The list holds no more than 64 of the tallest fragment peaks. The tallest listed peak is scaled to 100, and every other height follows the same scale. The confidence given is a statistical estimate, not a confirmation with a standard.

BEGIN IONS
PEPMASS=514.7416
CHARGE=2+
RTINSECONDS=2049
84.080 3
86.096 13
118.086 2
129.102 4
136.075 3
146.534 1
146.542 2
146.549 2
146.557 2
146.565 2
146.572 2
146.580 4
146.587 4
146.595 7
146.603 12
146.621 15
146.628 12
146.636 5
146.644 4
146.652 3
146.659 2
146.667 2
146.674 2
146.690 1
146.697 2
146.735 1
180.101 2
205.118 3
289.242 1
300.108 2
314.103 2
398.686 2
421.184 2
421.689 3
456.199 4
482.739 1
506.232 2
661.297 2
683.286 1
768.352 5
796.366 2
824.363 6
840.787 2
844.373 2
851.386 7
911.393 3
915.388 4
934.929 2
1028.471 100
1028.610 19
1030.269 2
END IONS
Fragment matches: parent 1028.471 | imm(L/I) 86.096 | y7-CH4SO 851.386 | b6 824.363 | y6 768.352 | y7 915.388 | b7 2+ 456.199 | b7 911.393 | y2 205.118 | imm(Y) 136.075 | b5 661.297 | a6 796.366 | y1 118.086 | parent-CH4SO 2+ 482.739
Possible identities:
1. IM(+15.99)DREYSV [99%]
Theoretical neutral mass: 1027.4644 Da
Precursor error: +4.1 ppm
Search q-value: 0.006
Protein match: STAG3-like protein 3 (STAG3L3, P0CL85)
Taxon: Homo sapiens
Residues whose order the peaks leave open: D3-E5

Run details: Sample organism: Homo sapiens. Sample details: run type: fraction series; strain: SK-N-MC expressing HLA-A*02:01; material: cells; health: Ewing sarcoma; treatment: untreated; extract: HLA class I peptides (bb7.2 immunoprecipitation); fraction: 4. The analysis was done without digesting the sample with a protease. Spectra were acquired on Orbitrap Fusion.